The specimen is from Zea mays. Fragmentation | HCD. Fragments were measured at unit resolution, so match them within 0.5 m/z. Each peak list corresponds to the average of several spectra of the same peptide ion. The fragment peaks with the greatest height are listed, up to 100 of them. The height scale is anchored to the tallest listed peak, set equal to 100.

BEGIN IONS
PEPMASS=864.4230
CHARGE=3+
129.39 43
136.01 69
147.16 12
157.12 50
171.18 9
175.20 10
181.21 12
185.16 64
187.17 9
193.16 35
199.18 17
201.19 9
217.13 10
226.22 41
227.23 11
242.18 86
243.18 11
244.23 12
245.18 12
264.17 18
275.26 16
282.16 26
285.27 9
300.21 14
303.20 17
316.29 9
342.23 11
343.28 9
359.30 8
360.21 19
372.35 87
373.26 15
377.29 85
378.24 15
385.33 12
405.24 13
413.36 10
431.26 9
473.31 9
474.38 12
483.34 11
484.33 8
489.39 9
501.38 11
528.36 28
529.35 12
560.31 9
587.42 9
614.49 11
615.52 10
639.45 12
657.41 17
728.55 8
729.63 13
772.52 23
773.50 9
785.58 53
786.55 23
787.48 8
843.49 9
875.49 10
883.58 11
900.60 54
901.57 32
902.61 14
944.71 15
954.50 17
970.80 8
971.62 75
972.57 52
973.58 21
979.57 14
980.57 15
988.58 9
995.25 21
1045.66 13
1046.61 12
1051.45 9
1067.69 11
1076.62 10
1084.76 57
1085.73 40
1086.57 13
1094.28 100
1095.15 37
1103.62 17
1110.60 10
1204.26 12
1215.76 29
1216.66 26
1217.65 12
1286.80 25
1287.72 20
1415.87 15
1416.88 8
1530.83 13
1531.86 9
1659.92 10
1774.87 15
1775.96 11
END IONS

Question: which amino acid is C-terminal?
Lysine, i.e. K.

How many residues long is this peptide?
It has 24 residues.

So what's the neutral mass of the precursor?
M = (m/z − 1.00728) × 3 = 2590.247 Da.

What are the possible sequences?
LAGYPTTLDEDEAMLADGNLEPKK (99%)

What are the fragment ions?
147.16 y1, 275.26 y2, 372.35 y3, 501.38 y4, 614.49 y5, 728.55 y6, 785.58 y7, 900.60 y8, 971.62 y9, 1084.76 y10, 1215.76 y11, 1286.80 y12, 1415.87 y13, 1530.83 y14, 1659.92 y15, 1774.87 y16, 944.71 y17(2+), 995.25 y18(2+), 1045.66 y19(2+), 1094.28 y20(2+), 1204.26 y22(2+), 185.16 b2, 242.18 b3, 405.24 b4, 1110.60 b21(2+), 883.58 y8-NH3, 1067.69 y10-NH3, 980.57 b19-H2O(2+), 157.12 a2, 377.29 a4, 474.38 a5, 136.01 imm(Y), 373.26 y3 isotope, 786.55 y7 isotope, 901.57 y8 isotope, 972.57 y9 isotope, 1085.73 y10 isotope, 1216.66 y11 isotope, 1416.88 y13 isotope, 1531.86 y14 isotope, 1775.96 y16 isotope